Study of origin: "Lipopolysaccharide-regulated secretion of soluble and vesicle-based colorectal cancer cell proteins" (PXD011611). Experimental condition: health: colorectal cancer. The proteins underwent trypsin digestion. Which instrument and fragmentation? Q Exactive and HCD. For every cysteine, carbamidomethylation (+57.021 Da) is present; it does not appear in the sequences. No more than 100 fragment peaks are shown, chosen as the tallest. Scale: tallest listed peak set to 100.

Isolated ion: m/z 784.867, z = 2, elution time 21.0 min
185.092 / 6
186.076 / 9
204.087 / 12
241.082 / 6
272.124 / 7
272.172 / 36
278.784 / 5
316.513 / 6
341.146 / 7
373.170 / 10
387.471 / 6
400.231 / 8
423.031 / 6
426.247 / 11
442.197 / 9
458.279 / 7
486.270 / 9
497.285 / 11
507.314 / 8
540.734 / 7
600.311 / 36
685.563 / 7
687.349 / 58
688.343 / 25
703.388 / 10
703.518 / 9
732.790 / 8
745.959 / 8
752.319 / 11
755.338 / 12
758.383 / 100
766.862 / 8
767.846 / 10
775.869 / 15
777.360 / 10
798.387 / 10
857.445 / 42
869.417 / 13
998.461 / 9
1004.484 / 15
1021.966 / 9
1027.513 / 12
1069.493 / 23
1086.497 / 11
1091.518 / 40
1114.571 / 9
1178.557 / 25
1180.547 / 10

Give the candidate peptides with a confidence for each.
{"TSTTSSM(+15.99)VASAEQPR": "99%"}

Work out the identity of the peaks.
272.17	y2
400.23	y3
600.31	y5
687.35	y6
758.38	y7
857.45	y8
1004.48	y9
1091.52	y10
1178.56	y11
1027.51	y10-CH4SO
272.12	b3-H2O
373.17	b4-H2O
775.87	parent-H2O²⁺

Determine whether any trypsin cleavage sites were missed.
None.